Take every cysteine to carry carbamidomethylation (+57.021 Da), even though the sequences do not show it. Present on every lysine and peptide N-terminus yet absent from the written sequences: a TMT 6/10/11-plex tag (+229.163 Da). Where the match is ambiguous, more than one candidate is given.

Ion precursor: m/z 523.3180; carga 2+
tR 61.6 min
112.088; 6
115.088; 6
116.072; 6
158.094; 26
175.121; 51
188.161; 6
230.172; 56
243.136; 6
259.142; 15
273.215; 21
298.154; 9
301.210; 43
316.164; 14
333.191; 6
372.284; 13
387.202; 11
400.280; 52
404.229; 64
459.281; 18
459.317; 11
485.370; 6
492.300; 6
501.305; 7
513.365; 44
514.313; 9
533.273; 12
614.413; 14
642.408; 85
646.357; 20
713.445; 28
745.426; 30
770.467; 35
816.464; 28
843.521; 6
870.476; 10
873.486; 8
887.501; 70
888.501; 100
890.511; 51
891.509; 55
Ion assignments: {"175.12": "y1 +R", "333.19": "y3 +GT", "404.23": "y4 +A", "533.27": "y5 +E", "646.36": "y6 +L", "745.43": "y7 +V", "301.21": "b1 +A", "400.28": "b2 +V", "513.37": "b3 +L", "642.41": "b4 +E", "713.45": "b5 +A", "770.47": "b6 +G", "158.09": "y1-NH3", "259.14": "y2-NH3", "316.16": "y3-NH3", "387.20": "y4-NH3", "273.22": "a1", "372.28": "a2", "485.37": "a3", "614.41": "a4", "514.31": "precursor-H2O²⁺", "243.14": "LE internal", "112.09": "R-NH3 immonium", "230.17": "whole tag"}
Candidates:
- AVLEAGTR (0.99)
Modifications: only the fixed ones | Monoisotopic mass: 1044.6130 Da | Intensity explained: 63% | Bonds covered: 7 of 7 | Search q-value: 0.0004 | Protein: 5-methylthioadenosine/S-adenosylhomocysteine deaminase (mtaD, B8FRL9) | Protein positions: 135-142 | Protein's organism: Desulfitobacterium hafniense | Measured neutral mass: 1044.621 Da

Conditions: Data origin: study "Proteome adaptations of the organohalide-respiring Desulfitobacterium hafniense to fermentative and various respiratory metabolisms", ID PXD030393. The analysed material came from Desulfitobacterium hafniense DCB-2. Conditions of this sample: strain: DCB-2; material: cells; extract: OFF-Gel peptide fraction; fraction: 04. The peptides result from digestion with trypsin. These are HCD spectra acquired on Orbitrap Fusion Lumos.